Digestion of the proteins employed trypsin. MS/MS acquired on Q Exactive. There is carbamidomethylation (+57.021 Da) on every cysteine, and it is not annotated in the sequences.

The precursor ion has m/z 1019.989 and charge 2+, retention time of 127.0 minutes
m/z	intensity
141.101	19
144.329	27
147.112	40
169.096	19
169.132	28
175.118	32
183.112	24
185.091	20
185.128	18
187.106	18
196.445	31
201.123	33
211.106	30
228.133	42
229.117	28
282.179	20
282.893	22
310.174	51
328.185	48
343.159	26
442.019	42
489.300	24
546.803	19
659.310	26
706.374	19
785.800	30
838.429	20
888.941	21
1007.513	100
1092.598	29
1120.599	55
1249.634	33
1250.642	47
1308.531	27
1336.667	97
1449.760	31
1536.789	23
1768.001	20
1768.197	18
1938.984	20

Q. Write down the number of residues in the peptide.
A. Length: 19 residues.

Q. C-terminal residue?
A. Lysine, written K.

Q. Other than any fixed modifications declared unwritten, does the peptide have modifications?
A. Nope.

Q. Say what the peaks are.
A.
m/z 1007.513: y10
m/z 1336.667: y13
m/z 1120.599: y11
m/z 1250.642: y12 isotope
m/z 228.133: b2
m/z 147.112: y1
m/z 1249.634: y12
m/z 1449.760: y14
m/z 211.106: b2-17
m/z 343.159: b3
m/z 489.300: y5
m/z 1536.789: y15

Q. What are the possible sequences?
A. LNDCSLSEISCASLASALK (0.99)

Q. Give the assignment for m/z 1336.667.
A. m/z 1336.667, ion y13, the last 13 residues (SEISCASLASALK), charge 1+.

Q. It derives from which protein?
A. Si:zfos-364h11.2 (A0A671VBQ0), residues 822 to 840.